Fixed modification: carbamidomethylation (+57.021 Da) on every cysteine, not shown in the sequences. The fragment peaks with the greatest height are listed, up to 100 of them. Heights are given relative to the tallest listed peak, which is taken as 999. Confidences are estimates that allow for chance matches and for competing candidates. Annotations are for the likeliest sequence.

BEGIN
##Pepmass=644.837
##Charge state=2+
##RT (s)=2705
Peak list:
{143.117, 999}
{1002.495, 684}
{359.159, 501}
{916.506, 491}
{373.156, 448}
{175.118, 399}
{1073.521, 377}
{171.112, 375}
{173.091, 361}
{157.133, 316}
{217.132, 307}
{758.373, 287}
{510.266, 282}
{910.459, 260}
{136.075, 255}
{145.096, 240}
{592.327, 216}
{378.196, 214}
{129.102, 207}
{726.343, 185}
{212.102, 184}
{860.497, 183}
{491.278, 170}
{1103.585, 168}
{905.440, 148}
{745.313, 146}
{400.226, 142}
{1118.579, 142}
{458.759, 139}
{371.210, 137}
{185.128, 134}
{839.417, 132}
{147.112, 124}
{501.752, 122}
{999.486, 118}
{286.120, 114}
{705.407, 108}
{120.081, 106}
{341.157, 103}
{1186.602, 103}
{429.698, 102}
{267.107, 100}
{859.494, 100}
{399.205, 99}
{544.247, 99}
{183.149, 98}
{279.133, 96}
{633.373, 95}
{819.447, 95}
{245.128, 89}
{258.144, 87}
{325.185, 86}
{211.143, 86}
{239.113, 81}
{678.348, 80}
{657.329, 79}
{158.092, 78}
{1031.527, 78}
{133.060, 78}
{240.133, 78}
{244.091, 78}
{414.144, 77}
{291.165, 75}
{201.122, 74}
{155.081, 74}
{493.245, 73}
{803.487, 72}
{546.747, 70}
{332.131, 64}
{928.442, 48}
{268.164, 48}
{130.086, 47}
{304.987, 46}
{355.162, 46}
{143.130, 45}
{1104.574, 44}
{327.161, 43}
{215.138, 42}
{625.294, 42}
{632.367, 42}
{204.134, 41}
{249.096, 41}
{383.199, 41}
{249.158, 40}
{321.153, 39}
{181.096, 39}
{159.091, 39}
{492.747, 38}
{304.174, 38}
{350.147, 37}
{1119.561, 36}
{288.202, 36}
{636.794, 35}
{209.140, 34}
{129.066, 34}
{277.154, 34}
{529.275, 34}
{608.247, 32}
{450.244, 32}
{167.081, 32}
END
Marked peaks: y1 at 147.112, y2 at 204.134, y3 at 291.165, y4 at 378.196, y5 at 491.278, y6 at 592.327, y7 at 705.407, y8 at 819.447, y9 at 916.506, y9 2+ at 458.759, y10 at 1031.527, y11 at 1118.579, b2 at 171.112, b3 at 258.144, y1-H2O at 129.102, y1-NH3 at 130.086, y9-NH3 2+ at 450.244, b3-H2O at 240.133, b4-H2O at 355.162, a2 at 143.117, int PNL at 325.185
What it could be:
1. GLSDPNLTLSSGK (confident, 99%)
Calculated mass: 1287.6670 Da; Matched intensity: 28%; Backbone bonds with an ion: 11 of 12; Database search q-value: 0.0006; Protein: Leucine-rich repeat-containing protein 47 (Lrrc47, Q505F5); Termini: one end was not made by the enzyme

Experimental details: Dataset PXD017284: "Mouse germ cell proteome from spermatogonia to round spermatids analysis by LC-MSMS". The sample derives from Mus musculus. Proteins were digested with trypsin. Instrument: Q Exactive HF; fragmentation: HCD.